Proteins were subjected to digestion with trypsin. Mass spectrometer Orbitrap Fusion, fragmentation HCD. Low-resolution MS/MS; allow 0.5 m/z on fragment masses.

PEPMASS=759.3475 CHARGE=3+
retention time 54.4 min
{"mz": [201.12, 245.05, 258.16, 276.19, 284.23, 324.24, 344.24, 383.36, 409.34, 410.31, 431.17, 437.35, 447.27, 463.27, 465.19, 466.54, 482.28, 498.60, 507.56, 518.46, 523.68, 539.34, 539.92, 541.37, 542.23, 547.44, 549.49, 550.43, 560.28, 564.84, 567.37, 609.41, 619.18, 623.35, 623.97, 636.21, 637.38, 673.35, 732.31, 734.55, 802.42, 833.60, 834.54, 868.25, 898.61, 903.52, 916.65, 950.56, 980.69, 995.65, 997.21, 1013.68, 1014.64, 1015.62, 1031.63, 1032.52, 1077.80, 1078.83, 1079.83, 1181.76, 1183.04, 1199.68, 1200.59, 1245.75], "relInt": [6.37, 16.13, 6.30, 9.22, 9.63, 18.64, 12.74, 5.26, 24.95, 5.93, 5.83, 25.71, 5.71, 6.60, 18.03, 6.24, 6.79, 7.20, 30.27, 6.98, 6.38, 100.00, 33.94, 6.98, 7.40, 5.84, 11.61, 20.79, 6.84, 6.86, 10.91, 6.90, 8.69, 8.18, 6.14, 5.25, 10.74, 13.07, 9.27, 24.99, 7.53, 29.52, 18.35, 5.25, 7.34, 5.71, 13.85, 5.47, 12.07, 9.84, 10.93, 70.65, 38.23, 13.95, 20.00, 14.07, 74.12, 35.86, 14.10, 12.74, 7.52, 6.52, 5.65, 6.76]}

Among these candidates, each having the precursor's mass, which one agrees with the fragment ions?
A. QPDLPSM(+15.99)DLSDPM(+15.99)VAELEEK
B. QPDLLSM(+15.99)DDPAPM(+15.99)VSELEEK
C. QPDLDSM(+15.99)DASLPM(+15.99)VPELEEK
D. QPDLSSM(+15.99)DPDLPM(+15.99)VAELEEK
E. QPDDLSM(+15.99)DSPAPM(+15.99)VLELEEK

B, that is, QPDLLSM(+15.99)DDPAPM(+15.99)VSELEEK.

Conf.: firm
Interpreted peaks: b(3)-NH3 or y(5)++ at 324.24, b(4)-NH3 at 437.35, y(4) at 518.46, y(9)++ at 539.34, b(5)-H2O at 549.49, b(5)-NH3 at 550.43, b(10)++ at 564.84, b(5) at 567.37, y(11)++ at 623.35, y(6) at 734.55, y(7) at 833.60, y(7) iso1 at 834.54, b(8)-H2O at 898.61, b(8) at 916.65, y(8) at 980.69, b(9)-H2O at 1013.68, b(9)-H2O iso1 at 1014.64, b(9) at 1031.63, b(9) iso1 at 1032.52, y(9) at 1077.80, y(9) iso1 at 1078.83, b(11)-H2O at 1181.76, b(11) at 1199.68, b(11) iso1 at 1200.59, y(11) at 1245.75